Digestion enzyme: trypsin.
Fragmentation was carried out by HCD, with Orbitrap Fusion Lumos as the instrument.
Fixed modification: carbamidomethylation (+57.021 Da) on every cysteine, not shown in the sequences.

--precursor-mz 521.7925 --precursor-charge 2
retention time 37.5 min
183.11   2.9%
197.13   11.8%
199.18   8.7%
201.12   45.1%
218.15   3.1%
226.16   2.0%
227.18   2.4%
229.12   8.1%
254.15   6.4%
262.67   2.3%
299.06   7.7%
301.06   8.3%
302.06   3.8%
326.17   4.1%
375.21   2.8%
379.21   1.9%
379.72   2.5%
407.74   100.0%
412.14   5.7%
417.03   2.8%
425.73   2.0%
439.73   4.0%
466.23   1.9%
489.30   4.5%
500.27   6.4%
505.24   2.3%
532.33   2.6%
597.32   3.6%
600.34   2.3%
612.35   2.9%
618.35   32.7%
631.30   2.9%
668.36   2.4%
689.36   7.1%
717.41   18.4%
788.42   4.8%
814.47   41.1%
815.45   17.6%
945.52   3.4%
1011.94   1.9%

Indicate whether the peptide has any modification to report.
No modification to report.

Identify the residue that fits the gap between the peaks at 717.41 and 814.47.
Spacing 97.06 -> proline (P), residue mass 97.05.

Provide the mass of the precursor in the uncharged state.
1041.570 Da; that is (m/z − 1.00728) times 2.

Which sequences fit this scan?
DLPVESALAK
Certainty: 0.99

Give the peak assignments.
y2+ 218.15 | y5+ 489.30 | y6+ 618.35 | y7+ 717.41 | y8+ 814.47 | y8++ 407.74 | b2+ 229.12 | b3+ 326.17 | y6-H2O+ 600.34 | a2+ 201.12 | internal-PV 197.13 | internal-PVESAL 597.32

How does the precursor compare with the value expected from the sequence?
The theoretical value, m/z 521.7926, yields a relative error of -0.2 ppm.

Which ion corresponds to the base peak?
The peak at m/z 407.74 is y8++: the last 8 residues (PVESALAK), charge 2+.

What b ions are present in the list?
b2 and b3.

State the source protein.
Uncharacterized protein (CTHT_0022800, G0S4H1, Chaetomium thermophilum), residues 330 to 339.